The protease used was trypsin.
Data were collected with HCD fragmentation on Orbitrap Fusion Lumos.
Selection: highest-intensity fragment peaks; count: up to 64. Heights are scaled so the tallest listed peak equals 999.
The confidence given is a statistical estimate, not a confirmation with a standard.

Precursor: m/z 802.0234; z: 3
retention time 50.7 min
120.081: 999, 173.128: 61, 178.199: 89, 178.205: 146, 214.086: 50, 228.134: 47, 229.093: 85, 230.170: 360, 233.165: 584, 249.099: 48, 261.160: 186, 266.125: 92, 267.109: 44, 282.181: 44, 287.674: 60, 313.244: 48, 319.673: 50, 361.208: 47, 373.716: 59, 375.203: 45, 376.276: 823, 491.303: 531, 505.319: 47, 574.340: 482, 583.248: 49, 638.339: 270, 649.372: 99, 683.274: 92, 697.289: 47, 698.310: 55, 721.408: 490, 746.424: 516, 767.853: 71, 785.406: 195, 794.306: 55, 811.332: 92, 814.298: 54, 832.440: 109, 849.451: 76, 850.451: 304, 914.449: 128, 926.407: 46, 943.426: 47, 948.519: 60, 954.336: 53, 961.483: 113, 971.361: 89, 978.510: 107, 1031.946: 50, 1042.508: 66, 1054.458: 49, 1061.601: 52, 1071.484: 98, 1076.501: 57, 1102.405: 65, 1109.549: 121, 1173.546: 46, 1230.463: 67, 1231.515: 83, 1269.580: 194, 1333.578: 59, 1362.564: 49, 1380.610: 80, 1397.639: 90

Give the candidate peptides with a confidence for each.
FLNNSTEHQC[+57.0215]MQEFM[+15.9949]DK[+229.1629] - confident

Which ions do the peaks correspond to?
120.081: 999 [F immonium], 173.128: 61 [none], 178.199: 89 [none], 178.205: 146 [none], 214.086: 50 [none], 228.134: 47 [int LN], 229.093: 85 [int NN], 230.170: 360 [cleaved tag], 233.165: 584 [a2], 249.099: 48 [int EH-18], 261.160: 186 [b2], 266.125: 92 [int HQ], 267.109: 44 [int EH], 282.181: 44 [none], 287.674: 60 [y3-64^2], 313.244: 48 [none], 319.673: 50 [y3^2], 361.208: 47 [none], 373.716: 59 [none], 375.203: 45 [b3], 376.276: 823 [y1], 491.303: 531 [y2], 505.319: 47 [none], 574.340: 482 [y3-64], 583.248: 49 [none], 638.339: 270 [y3], 649.372: 99 [none], 683.274: 92 [none], 697.289: 47 [none], 698.310: 55 [none], 721.408: 490 [y4-64], 746.424: 516 [none], 767.853: 71 [none], 785.406: 195 [y4], 794.306: 55 [none], 811.332: 92 [none], 814.298: 54 [none], 832.440: 109 [none], 849.451: 76 [none], 850.451: 304 [y5-64], 914.449: 128 [y5], 926.407: 46 [b8-17], 943.426: 47 [b8], 948.519: 60 [none], 954.336: 53 [none], 961.483: 113 [none], 971.361: 89 [none], 978.510: 107 [y6-64], 1031.946: 50 [none], 1042.508: 66 [y6], 1054.458: 49 [b9-17], 1061.601: 52 [none], 1071.484: 98 [b9], 1076.501: 57 [none], 1102.405: 65 [none], 1109.549: 121 [y7-64], 1173.546: 46 [y7], 1230.463: 67 [none], 1231.515: 83 [b10], 1269.580: 194 [y8-64], 1333.578: 59 [y8], 1362.564: 49 [b11], 1380.610: 80 [none], 1397.639: 90 [y9-64]

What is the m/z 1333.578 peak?
The ion observed at m/z 1333.578 is y8. It represents the last 8 residues (CMQEFMDK), charge 1+.

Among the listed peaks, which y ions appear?
y1, y2, y3, y4, y5, y6, y7 and y8.